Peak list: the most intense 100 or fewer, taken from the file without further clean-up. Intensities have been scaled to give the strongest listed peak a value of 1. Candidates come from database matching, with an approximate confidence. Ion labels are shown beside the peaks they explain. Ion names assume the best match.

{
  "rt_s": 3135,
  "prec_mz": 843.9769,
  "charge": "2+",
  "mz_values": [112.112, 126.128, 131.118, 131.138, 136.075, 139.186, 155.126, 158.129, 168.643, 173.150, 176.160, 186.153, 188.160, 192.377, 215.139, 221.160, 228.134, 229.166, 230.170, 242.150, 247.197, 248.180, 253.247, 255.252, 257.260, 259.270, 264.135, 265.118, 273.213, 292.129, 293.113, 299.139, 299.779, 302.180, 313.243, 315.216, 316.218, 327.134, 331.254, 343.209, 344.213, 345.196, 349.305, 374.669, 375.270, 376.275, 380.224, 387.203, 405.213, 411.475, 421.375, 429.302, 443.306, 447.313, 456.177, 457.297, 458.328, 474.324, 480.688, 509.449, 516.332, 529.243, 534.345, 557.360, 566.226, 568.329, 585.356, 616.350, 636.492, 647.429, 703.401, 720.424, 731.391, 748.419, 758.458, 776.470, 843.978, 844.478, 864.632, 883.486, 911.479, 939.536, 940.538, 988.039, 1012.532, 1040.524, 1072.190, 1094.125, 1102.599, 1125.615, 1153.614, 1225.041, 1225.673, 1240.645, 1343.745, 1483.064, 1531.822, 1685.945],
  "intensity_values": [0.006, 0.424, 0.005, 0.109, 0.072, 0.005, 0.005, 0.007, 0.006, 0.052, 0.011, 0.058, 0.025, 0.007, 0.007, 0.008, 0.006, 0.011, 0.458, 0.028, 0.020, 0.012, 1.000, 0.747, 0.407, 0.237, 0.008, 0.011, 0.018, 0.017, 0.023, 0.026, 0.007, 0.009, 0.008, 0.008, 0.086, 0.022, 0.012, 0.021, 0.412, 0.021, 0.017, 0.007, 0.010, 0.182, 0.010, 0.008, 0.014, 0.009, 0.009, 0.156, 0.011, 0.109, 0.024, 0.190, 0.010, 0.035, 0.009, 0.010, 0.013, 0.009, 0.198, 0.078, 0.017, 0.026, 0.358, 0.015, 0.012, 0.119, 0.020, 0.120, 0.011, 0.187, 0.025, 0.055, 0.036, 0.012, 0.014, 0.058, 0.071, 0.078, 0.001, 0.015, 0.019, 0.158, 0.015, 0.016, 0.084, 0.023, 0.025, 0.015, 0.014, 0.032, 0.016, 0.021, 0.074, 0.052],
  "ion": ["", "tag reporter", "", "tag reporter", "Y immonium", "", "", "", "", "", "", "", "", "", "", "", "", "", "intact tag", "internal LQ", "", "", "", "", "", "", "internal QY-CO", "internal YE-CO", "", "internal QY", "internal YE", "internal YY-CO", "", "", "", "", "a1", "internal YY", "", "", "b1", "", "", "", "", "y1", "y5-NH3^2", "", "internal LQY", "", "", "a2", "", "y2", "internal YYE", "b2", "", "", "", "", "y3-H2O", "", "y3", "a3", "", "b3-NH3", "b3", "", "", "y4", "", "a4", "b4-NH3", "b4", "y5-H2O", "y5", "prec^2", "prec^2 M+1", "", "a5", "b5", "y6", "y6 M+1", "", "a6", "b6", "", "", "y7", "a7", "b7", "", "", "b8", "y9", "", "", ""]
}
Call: [+229.1629]-NLQYYEISAK[+229.1629] (very high, 99%)
Molecular formula: C72[13C]8H125N15[15N]2O22; Calculated monoisotopic mass: 1685.9394 Da; Share of listed intensity explained: 57%; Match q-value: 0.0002; Stretches of unproven order: none

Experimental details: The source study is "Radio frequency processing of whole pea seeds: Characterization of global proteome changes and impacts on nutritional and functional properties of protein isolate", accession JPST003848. The biological source of the sample is Lathyrus oleraceus subsp. oleraceus. Experimental condition: material: seed protein isolate. Enzyme used for proteolysis: trypsin. The instrument in this experiment was Q Exactive.